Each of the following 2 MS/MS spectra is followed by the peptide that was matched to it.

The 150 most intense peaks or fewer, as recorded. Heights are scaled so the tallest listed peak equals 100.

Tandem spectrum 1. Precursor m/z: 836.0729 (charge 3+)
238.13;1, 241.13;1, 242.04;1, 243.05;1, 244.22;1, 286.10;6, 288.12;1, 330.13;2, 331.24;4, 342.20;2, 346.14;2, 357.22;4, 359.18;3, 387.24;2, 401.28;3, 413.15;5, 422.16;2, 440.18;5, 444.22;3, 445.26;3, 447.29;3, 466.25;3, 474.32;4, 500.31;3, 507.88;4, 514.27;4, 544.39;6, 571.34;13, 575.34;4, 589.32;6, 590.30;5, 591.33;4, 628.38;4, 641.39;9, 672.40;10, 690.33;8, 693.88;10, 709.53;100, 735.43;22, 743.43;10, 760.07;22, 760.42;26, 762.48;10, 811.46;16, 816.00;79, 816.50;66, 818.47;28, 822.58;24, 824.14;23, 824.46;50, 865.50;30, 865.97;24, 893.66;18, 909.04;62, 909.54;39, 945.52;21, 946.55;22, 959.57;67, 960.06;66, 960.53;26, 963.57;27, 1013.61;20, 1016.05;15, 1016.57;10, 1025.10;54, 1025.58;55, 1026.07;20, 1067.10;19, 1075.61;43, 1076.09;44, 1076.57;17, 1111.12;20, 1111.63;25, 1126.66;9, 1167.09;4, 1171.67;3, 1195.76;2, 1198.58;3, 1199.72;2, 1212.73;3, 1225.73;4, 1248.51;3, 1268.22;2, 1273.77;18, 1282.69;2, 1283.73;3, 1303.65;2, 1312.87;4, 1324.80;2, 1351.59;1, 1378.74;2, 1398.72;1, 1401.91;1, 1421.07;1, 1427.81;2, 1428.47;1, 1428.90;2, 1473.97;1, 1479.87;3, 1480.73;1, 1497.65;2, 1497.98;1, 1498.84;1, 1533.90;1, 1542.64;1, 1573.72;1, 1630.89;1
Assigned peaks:
mz,ion
1630.89,y15
816.00,y15²⁺
865.50,y16²⁺ +V
909.04,y17²⁺ +S
959.57,y18²⁺ +T
1025.10,y19²⁺ +M
1075.61,y20²⁺ +T
1111.12,y21²⁺ +A
286.10,b3 +DGL
357.22,b4 +A
589.32,b6 +TM
690.33,b7 +T
709.53,b15²⁺
1016.05,y19-H2O²⁺
440.18,b5-H2O
945.52,a10
672.40,y5-NH3 or b7-H2O
Peptide matches:
1) DGLATMTSVPGVFAAGDVQDHVYR (high, 90%)
PTMs: none

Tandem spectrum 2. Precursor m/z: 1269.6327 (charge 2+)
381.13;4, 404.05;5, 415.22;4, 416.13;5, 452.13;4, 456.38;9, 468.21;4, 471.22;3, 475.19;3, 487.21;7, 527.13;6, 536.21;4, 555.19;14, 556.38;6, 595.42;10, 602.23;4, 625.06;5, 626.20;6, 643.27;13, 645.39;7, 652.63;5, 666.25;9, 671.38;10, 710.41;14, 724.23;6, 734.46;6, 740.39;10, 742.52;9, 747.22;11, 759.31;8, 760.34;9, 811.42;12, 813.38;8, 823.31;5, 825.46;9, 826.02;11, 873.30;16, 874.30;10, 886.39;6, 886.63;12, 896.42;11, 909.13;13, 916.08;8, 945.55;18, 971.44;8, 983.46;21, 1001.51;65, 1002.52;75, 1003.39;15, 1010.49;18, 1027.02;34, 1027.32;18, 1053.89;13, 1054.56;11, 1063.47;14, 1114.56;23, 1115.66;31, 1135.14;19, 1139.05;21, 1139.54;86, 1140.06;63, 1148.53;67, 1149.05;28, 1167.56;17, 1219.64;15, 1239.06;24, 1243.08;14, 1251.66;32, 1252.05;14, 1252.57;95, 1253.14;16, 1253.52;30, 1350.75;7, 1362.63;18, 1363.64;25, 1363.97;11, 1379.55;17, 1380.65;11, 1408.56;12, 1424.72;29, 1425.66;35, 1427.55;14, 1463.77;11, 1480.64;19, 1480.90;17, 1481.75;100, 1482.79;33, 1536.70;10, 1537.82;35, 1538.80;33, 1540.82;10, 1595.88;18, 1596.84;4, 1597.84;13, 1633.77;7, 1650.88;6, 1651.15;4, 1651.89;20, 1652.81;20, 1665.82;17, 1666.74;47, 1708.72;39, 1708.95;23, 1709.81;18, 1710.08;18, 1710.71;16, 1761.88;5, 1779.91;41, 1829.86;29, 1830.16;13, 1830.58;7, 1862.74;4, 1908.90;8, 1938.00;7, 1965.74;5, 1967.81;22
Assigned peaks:
mz,ion
710.41,y6
1001.51,y9 +GAY
1114.56,y10 +I
1251.66,y11 +H
1480.64,y13 +TQ
1650.88,y15 +GI
826.02,y15²⁺
416.13,b4
487.21,b5 +A
760.34,b8 +SGE
1424.72,b15
1537.82,b16 +I
1665.82,b18 +GA
1148.53,b23²⁺
1463.77,y13-NH3
1633.77,y15-NH3
1761.88,y17-NH3
813.38,b9-H2O
1938.00,a20
945.55,b11 or y18-H2O²⁺
1538.80,b16 M+1
Peptide matches:
1) STQVASGEAGGITQHIGAYHVETPK (very high, 99%)
PTMs: none

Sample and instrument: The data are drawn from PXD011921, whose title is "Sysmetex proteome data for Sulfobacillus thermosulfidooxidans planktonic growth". Part of a biomining project studying planktonic and biofilm cells of acidophilic bacteria during bioleaching of chalcopyrite, with single and mixed species cultures and different inoculation orders. This dataset covers the proteome of planktonic Sulfobacillus thermosulfidooxidans cells. The sample: organism: Sulfobacillus thermosulfidooxidans; strain: DSM 9293; genome: GCF_900176145.1; material: planktonic cells. Digest: trypsin. These spectra were measured on LTQ Orbitrap Elite. Fragment tolerance: 0.5 m/z.